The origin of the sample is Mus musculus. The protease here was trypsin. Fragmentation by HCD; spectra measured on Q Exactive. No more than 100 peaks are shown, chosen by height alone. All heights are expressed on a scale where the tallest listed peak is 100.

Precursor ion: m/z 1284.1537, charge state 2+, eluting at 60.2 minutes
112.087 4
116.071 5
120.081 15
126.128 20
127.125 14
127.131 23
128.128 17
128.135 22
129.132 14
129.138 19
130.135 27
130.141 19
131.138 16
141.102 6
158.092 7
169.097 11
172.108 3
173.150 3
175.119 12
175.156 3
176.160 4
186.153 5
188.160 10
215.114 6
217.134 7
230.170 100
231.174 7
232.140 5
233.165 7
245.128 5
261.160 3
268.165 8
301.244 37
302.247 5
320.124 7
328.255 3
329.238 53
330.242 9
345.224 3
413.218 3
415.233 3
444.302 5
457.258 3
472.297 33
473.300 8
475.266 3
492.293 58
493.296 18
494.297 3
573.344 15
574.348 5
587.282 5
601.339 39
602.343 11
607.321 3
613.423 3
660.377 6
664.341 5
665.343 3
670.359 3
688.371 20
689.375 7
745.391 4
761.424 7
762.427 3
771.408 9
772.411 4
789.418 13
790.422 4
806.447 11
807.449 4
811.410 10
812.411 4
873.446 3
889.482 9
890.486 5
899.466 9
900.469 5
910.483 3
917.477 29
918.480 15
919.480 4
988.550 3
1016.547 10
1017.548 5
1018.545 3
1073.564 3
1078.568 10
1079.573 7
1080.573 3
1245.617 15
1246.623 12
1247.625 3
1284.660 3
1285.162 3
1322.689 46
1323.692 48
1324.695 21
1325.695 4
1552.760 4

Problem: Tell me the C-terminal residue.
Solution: The residue is arginine (R).

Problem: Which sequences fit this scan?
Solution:
- [TMT6plex]-VE[Methyl]ESTQVGGDPFPAVFGDFLGR - 90%

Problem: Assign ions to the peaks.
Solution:
175.119: y1
232.140: y2
345.224: y3
492.293: y4
607.321: y5
664.341: y6
811.410: y7
910.483: y8
1078.568: y10
1322.689: y12
329.238: b1
472.297: b2
601.339: b3
688.371: b4
789.418: b5
917.477: b6
1016.547: b7
1073.564: b8
1245.617: b10
158.092: y1-NH3
215.114: y2-NH3
475.266: y4-NH3
670.359: b4-H2O
771.408: b5-H2O
899.466: b6-H2O
301.244: a1
444.302: a2
573.344: a3
660.377: a4
761.424: a5
889.482: a6
988.550: a7
141.102: int PA-CO
169.097: int PA
217.134: int PF-CO
233.165: int FL-CO
245.128: int PF
261.160: int FL
268.165: int PAV
320.124: int FGD
413.218: int PFPA
415.233: int FPAV
587.282: int PAVFGD
112.087: immonium R-NH3
120.081: immonium F
230.170: tag ion
126.128: tag reporter
127.125: tag reporter
127.131: tag reporter
128.128: tag reporter
128.135: tag reporter
129.132: tag reporter
129.138: tag reporter
130.135: tag reporter
130.141: tag reporter
131.138: tag reporter
231.174: tag ion+i
302.247: a1+i
330.242: b1+i
473.300: b2+i
493.296: y4+i
494.297: y4+2i
574.348: a3+i
602.343: b3+i
665.343: y6+i
689.375: b4+i
762.427: a5+i
772.411: b5-H2O+i
790.422: b5+i
812.411: y7+i
890.486: a6+i
900.469: b6-H2O+i
918.480: b6+i
919.480: b6+2i
1017.548: b7+i
1018.545: b7+2i
1079.573: y10+i
1080.573: y10+2i
1246.623: b10+i
1247.625: b10+2i
1323.692: y12+i
1324.695: y12+2i
1325.695: y12+3i